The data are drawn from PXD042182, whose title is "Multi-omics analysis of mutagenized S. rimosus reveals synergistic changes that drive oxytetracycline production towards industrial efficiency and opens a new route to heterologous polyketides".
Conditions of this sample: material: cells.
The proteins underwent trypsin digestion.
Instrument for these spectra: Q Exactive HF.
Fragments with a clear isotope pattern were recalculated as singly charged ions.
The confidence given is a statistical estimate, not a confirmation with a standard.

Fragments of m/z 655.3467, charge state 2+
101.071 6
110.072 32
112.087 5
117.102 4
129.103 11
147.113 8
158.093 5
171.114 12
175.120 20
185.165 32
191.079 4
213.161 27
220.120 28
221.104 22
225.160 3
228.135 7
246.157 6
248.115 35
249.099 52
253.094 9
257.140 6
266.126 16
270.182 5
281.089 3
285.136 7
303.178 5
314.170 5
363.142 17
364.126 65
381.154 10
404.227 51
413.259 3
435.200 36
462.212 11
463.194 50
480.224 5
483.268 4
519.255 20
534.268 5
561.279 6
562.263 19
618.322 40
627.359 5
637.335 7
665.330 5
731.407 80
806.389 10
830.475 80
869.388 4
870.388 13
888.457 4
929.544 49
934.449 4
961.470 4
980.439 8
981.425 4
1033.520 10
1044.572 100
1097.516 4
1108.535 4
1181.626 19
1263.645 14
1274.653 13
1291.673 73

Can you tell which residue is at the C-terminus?
Arginine (R)

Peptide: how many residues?
The peptide has 12 residues.

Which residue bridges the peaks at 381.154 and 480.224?
The peaks are 99.070 apart, matching valine (V) with residue mass 99.068.

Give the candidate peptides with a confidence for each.
- QHDVVIVDTAGR: 98%

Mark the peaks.
- y10, 1044.572
- y7, 731.407
- y8, 830.475
- b3-NH3, 364.126
- b2-NH3, 249.099
- y4, 404.227
- b4-NH3, 463.194
- y9, 929.544
- y6, 618.322
- b2-H2O, 248.115
- int. VI-CO, 185.165
- imm. H, 110.072
- int. VI, 213.161
- y1, 175.120
- y5, 519.255
- b5-NH3, 562.263
- y11, 1181.626
- b3-H2O, 363.142
- b2, 266.126
- b4-H2O, 462.212
- b3, 381.154
- int. HD, 253.094
- a1, 101.071
- b5-H2O, 561.279
- int. DVV, 314.170
- imm. R-NH3, 112.087
- y1-NH3, 158.093
- y3, 303.178
- b4, 480.224
- b8-H2O, 888.457

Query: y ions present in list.
y1, y3, y4, y5, y6, y7, y8, y9, y10 and y11.

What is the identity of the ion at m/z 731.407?
The ion at m/z 731.407 is y7, corresponding to the last 7 residues (IVDTAGR), charge 1+.

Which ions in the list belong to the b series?
b2, b3 and b4.